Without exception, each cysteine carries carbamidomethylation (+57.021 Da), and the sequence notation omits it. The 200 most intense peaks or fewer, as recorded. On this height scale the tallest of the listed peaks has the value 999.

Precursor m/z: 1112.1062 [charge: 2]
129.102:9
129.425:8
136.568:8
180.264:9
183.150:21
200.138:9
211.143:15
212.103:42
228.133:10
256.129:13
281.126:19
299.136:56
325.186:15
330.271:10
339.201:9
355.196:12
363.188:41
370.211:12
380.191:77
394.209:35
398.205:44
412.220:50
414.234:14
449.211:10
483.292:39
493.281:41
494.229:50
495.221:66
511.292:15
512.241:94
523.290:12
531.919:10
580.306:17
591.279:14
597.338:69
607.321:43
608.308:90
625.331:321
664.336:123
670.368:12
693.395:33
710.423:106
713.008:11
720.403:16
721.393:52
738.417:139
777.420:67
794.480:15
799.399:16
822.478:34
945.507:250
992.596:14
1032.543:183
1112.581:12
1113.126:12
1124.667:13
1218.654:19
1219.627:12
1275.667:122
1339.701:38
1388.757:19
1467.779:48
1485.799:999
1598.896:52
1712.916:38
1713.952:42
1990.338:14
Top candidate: IPNSVNIPLGSVSPALGLMTDK
Certainty: near certain
Modifications: none | Formula: C98H167N25O31S | Calculated mass: 2222.1981 Da | Intensity explained: 84% | Source protein: Thiosulfate sulfurtransferase, mitochondrial (LOC113500775, A0A7E5W9V7) | Organism: Trichoplusia ni | Stretches of unproven order: I1-P2, S11-V12, P14-A15, T20-K22
Annotation:
1485.799 → y15
625.331 → b6
945.507 → y9
1032.543 → y10
738.417 → b7
664.336 → y6
1275.667 → y13
710.423 → a7
608.308 → b6-NH3
597.338 → a6
777.420 → y7
299.136 → PNS internal
1598.896 → y16
721.393 → b7-NH3
412.220 → b4
494.229 → y4
1467.779 → y15-H2O
398.205 → PNSV internal
607.321 → y5
212.103 → PN internal
363.188 → y3
493.281 → b5-H2O
483.292 → a5
1712.916 → y17
394.209 → b4-H2O
183.150 → a2
281.126 → PNS-H2O internal
1218.654 → y12
1388.757 → y14
720.403 → b7-H2O
211.143 → b2
511.292 → b5
325.186 → b3
414.234 → SVNI internal
256.129 → SPA internal
355.196 → PLGS internal
228.133 → NI internal
129.102 → y1-H2O
200.138 → NI-CO internal
339.201 → PALG internal

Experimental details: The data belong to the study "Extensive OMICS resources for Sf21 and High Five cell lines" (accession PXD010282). Species in the dataset: Spodoptera frugiperda and Trichoplusia ni. Sample conditions: strain: High Five; material: cells; extract: tryptic peptides, high pH reversed-phase prefractionated; method: MaxQuant Andromeda peak list, HCD FTMS. Enzyme: trypsin. Peaks come from MaxQuant's processed lists, in which most multiply charged fragments are given as 1+.